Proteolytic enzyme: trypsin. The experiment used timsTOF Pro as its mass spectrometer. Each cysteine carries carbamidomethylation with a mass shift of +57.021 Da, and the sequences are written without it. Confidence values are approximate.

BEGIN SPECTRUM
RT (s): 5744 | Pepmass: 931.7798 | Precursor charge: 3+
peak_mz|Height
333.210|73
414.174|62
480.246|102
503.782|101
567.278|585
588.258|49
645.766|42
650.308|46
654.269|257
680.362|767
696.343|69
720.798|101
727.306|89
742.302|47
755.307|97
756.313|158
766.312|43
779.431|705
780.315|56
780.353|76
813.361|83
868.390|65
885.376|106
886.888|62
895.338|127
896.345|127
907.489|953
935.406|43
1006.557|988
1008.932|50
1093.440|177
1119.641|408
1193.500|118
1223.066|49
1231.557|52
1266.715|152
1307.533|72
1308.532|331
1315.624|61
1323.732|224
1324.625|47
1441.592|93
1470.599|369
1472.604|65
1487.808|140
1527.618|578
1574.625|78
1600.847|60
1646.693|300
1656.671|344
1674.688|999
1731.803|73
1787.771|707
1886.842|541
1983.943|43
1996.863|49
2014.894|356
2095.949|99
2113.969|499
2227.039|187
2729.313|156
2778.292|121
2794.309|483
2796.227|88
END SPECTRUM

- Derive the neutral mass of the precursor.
  2792.318 Da, from (m/z − 1.00728) × 3.

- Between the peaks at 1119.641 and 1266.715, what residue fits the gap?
  A gap of 147.074 fits phenylalanine (F), residue mass 147.068.

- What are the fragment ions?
  - 333.210: y3 +SVK
- 480.246: y4 +M(ox)
- 567.278: y5 +S
- 680.362: y6 +I
- 779.431: y7 +V
- 907.489: y8 +Q
- 1006.557: y9 +V
- 503.782: y9 2+
- 1119.641: y10 +I
- 1266.715: y11 +F
- 1323.732: y12 +G
- 414.174: b3 +FEH
- 895.338: b7
- 1093.440: b9 +PT
- 1307.533: b11 +VD
- 654.269: b11 2+
- 1470.599: b12 +Y
- 1527.618: b13 +G
- 1674.688: b14 +F
- 1787.771: b15 +I
- 1886.842: b16 +V
- 2014.894: b17 +Q
- 2113.969: b18 +V
- 2227.039: b19 +I
- 755.307: b13-H2O 2+
- 1656.671: b14-H2O
- 885.376: b15-H2O 2+
- 2095.949: b18-H2O
- 1646.693: a14
- 896.345: b7 isotope

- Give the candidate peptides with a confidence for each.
  - FEHACYSPTVDYGFIVQVISM(ox)SVK - 0.99

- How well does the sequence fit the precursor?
  The theoretical value, m/z 931.7803, yields a relative error of -0.5 ppm.

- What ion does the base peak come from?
  The ion b14 gives the peak at m/z 1674.688; it corresponds to the first 14 residues (FEHACYSPTVDYGF), charge 1+.